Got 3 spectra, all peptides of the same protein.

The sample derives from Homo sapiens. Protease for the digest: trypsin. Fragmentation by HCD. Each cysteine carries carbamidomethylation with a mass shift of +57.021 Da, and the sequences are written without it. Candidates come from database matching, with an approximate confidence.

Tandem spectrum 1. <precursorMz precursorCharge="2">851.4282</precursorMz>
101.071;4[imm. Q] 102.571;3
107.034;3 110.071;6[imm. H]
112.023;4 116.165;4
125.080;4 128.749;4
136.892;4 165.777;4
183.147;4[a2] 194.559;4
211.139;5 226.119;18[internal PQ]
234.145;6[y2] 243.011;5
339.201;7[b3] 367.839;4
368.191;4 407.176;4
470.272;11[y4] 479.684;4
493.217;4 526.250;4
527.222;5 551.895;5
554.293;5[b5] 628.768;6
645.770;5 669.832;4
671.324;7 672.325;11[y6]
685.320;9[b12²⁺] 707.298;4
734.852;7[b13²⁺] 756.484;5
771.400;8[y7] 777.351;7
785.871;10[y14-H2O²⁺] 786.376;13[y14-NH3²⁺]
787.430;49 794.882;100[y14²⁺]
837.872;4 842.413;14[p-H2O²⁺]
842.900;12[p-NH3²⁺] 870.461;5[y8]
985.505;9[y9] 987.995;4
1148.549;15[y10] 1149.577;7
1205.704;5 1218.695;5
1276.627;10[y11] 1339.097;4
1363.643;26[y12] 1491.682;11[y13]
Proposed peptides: {"IPQSQYDVVSDHVSK": "99%"}

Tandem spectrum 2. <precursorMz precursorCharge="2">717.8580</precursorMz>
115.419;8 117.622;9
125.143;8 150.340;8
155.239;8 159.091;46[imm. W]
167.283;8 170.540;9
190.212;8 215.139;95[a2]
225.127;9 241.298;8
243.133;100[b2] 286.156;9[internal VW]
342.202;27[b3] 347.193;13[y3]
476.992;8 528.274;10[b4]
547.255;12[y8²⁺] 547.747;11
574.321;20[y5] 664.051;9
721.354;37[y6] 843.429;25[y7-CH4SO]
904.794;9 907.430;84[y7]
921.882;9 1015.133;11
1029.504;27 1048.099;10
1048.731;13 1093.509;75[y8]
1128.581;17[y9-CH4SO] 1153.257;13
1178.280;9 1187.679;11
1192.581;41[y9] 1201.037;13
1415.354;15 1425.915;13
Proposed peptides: {"EIVWWM[Oxidation]NLAEK": "99%"}

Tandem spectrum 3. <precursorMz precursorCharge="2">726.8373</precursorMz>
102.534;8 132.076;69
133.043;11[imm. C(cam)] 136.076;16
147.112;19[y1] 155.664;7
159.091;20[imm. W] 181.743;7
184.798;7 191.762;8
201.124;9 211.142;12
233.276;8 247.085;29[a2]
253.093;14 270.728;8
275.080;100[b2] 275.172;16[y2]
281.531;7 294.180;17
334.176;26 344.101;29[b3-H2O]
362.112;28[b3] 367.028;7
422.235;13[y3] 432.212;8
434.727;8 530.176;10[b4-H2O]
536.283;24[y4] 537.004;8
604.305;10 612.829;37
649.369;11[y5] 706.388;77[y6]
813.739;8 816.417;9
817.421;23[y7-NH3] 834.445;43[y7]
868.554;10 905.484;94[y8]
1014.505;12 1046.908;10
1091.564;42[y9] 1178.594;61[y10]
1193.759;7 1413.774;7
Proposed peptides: {"NCSWAQGLNFQK": "99%"}

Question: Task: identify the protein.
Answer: Leptin receptor (LEPR, P48357).

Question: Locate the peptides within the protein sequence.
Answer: EIVWWMNLAEK (365-375), IPQSQYDVVSDHVSK (376-390), NCSWAQGLNFQK (880-891).

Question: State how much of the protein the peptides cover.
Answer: Residue count: 38 covered of 1165 total (3%).